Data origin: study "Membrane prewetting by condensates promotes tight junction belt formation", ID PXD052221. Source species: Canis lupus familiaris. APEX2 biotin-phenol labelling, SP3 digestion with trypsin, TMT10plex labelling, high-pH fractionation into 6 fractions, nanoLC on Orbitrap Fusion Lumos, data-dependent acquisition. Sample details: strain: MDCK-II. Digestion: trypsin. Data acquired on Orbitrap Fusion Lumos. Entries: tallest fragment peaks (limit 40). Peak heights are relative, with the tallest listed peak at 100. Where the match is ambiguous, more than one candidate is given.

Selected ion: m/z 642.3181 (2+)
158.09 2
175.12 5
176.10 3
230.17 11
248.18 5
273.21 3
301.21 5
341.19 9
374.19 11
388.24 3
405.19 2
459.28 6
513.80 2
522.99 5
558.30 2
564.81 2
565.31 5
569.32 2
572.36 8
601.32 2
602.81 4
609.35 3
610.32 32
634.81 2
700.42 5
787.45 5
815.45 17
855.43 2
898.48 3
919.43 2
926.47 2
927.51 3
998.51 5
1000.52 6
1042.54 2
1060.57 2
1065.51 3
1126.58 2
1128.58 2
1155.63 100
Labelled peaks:
175.12 → y1 +R
301.21 → b1 +(+229.16)-A
388.24 → b2 +S
459.28 → b3 +A
572.36 → b4 +L
700.42 → b5 +Q
815.45 → b6 +D
158.09 → y1-17
405.19 → y3-64
919.43 → y8-64
898.48 → b7-64
273.21 → a1
787.45 → a6
610.32 → precursor-64(2+)
230.17 → tag ion
Top hit: (+229.16)-ASALQDM(+15.99)M(+15.99)R, 0.99
PTMs: a TMT 6/10/11-plex tag on the N-terminus, oxidation on M7 and oxidation on M8; Molecular formula: C48[13C]4H91N14[15N]O18S2; Share of listed intensity explained: 37%; Bond coverage: 7 of 8; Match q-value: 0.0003; Protein match: Exportin-T (XPOT, A0A8I3NIP3); Taxon: Canis lupus; Order taken from the database: none